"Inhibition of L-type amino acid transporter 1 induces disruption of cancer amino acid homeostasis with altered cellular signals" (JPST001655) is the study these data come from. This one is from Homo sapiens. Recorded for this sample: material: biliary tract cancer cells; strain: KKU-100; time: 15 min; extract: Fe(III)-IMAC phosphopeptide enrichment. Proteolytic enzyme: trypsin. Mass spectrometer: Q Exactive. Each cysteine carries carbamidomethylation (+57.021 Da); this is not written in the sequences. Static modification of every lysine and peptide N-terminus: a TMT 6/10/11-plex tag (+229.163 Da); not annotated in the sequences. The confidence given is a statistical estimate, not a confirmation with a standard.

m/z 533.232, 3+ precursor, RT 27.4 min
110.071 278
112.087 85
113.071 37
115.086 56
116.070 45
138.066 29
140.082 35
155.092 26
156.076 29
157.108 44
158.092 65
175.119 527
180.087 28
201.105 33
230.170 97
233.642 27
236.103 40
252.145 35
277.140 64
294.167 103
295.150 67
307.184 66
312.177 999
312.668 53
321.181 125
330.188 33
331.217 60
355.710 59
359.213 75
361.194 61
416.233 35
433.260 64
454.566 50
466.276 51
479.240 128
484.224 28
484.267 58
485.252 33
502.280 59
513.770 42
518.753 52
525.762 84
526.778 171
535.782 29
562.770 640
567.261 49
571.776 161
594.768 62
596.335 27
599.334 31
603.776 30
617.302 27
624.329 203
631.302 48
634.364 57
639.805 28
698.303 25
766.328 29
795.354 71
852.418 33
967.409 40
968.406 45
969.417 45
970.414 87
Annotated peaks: imm(H) (110.071); imm(R-NH3) (112.087); y(1)-H2O (157.108); y(1)-NH3 (158.092); y(1) (175.119); whole tag (230.170); y(2)-H2O (294.167); y(2)-NH3 (295.150); y(2) (312.177); b(4)-H3PO4^2+ (321.181); a(1) (331.217); b(1) (359.213); b(2) (416.233); y(4) (484.224); b(3)-H3PO4 (485.252); b(9)-H3PO4^2+ (594.768); y(6)-CH4SO (698.303); y(7)-CH4SO (795.354)
Interpretation: EGS(ph)RPM(ox)MGDHR
Estimated confidence: about even, 50%
Other contenders: EGS(ph)RPMM(ox)GDHR (about even, 45%)
Organism: Homo sapiens | Observed mass: 1596.674 Da